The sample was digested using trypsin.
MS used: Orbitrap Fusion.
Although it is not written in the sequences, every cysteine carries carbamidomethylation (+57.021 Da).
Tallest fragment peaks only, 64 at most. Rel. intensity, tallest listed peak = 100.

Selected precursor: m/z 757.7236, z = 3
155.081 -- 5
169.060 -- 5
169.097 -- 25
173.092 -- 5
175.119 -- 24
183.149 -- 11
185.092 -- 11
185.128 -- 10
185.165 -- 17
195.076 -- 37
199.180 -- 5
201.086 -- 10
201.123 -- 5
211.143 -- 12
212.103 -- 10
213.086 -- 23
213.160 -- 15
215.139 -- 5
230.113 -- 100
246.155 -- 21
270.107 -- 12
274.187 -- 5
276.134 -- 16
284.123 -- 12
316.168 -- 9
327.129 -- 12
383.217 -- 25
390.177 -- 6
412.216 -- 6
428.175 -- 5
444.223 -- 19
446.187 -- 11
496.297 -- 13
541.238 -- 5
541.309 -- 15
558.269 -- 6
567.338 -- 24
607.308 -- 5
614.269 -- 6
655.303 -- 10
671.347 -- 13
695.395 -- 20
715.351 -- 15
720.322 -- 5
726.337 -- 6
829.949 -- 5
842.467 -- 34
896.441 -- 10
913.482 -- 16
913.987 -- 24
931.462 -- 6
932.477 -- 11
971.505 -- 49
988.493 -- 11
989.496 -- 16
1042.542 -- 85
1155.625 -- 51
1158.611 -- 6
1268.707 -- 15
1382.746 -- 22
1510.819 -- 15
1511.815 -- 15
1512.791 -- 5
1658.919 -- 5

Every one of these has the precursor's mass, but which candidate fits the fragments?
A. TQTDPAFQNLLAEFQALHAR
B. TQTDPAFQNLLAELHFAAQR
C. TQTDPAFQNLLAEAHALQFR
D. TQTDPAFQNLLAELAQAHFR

TQTDPAFQNLLAEFQALHAR, option A. Number of matched b and y ions: 17 for A, 12 for B, 12 for C and 12 for D.

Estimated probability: 0.99
Matched peaks: internal-PA (169.097), internal-AE-28 (173.092), y1 (175.119), internal-LA (185.128), internal-AE (201.086), b2-18 (212.103), b2-17 (213.086), b2 (230.113), y2 (246.155), internal-FQ (276.134), internal-DPA (284.123), y3 (383.217), internal-FQN (390.177), b4-18 (428.175), internal-PAFQ (444.223), b4 (446.187), y4 (496.297), internal-PAFQN (558.269), y5 (567.338), b6 (614.269), internal-PAFQNL (671.347), y6 (695.395), y7 (842.467), y16^2+ (913.482), y16^2+ isotope (913.987), y8 (971.505), y9 (1042.542), y10 (1155.625), y11 (1268.707), y12 (1382.746), y13 (1510.819), y13 isotope (1511.815)